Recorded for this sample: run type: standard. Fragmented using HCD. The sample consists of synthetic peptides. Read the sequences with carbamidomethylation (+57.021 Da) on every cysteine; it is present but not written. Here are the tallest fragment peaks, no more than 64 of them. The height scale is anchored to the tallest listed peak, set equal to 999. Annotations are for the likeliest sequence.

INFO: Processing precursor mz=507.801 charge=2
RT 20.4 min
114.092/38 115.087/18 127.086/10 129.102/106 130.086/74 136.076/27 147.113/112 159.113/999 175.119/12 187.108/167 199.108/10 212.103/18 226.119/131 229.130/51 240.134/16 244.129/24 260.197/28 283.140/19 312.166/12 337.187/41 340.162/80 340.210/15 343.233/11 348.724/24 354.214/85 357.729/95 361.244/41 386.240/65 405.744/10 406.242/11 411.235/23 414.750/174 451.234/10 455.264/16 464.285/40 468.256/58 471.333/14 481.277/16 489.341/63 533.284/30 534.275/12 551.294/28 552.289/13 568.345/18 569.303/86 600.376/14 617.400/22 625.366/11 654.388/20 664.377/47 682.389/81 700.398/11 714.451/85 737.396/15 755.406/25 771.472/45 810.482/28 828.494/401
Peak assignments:
mz,ion
129.102,y1-H2O
130.086,y1-NH3
147.113,y1
159.113,a2
187.108,b2
212.103,int GGP
226.119,b3-H2O
244.129,b3
260.197,y2
283.140,b4-H2O
340.162,int GGPQ
343.233,y3-H2O
348.724,y6-H2O^2
354.214,int PQK
357.729,y6^2
361.244,y3
386.240,y7^2
405.744,y8-H2O^2
406.242,y8-NH3^2
411.235,int GPQK
414.750,y8^2
455.264,int PQKT
464.285,y9^2
471.333,y4-H2O
489.341,y4
568.345,int PQKTL
600.376,y5-NH3
617.400,y5
714.451,y6
737.396,b8-H2O
755.406,b8
771.472,y7
810.482,y8-H2O
828.494,y8
Interpretation: SVGGPQKTLK
Posterior probability: 0.99
Mods: none
Calculated mass: 1013.5869 Da
Matched intensity: 82%
Cleavages seen: 9 of 9
Order taken from the database: none